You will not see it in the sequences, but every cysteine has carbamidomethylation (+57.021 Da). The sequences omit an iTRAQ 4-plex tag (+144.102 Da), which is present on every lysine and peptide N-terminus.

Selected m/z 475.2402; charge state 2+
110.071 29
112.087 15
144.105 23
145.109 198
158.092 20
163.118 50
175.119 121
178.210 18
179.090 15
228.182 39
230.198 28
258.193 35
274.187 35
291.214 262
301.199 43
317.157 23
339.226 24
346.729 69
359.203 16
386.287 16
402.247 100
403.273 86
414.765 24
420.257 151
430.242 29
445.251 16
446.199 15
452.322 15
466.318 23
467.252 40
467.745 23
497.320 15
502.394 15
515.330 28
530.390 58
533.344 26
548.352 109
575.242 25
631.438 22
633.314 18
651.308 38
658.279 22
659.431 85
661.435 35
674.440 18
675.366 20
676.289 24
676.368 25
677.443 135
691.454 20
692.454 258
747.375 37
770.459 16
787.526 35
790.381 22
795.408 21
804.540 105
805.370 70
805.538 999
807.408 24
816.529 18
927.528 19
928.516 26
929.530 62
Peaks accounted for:
mz,ion
175.12,y1 +R
274.19,y2 +V
633.31,y5 +EET
317.16,b2 +GD
446.20,b3 +E
575.24,b4 +E
676.29,b5 +T
158.09,y1-NH3
658.28,b5-H2O
112.09,imm R-NH3
145.11,intact tag
First choice: GDEETVR (0.75)
Measured neutral mass: 948.466 Da

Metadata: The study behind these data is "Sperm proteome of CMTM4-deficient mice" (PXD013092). The sample derives from Mus musculus. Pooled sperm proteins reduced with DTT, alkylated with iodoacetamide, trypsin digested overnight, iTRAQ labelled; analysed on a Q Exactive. The peptides come from proteins digested with trypsin. The instrument used was Q Exactive.